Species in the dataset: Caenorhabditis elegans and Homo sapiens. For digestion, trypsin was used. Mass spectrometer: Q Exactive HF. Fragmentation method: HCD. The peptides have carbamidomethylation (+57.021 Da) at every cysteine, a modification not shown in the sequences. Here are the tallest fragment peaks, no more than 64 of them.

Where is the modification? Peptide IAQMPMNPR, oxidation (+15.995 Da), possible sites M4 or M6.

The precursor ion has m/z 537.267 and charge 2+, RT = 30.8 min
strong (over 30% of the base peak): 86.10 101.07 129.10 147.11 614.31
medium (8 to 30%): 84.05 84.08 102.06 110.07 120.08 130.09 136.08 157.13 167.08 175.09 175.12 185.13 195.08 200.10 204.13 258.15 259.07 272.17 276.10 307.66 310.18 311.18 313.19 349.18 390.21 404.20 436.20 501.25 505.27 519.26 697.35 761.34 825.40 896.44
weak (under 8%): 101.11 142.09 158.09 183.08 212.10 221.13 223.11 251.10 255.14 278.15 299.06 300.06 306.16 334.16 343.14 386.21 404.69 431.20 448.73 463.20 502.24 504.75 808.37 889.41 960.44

y5++ at 307.66 and y5 at 614.31 can be explained by M4 but not by M6. The site is M4, that is, IAQM(ox)PMNPR.

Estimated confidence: very strong, 99%
Assigned peaks: y1 +R = 175.12, y2 +P = 272.17, y3 +N = 386.21, y5 +PM = 614.31, y5++ = 307.66, y6 +M(ox) = 761.34, y7 +Q = 889.41, y8 +A = 960.44, b2 +IA = 185.13, b3 +Q = 313.19, y1-NH3 = 158.09, y2-NH3 = 255.14, y6-CH4SO = 697.35, y8-CH4SO = 896.44, a2 = 157.13, p-CH4SO++ = 505.27, internal-PMN = 343.14, immonium Q-NH3 = 84.05, immonium L/I = 86.10, immonium Q = 101.07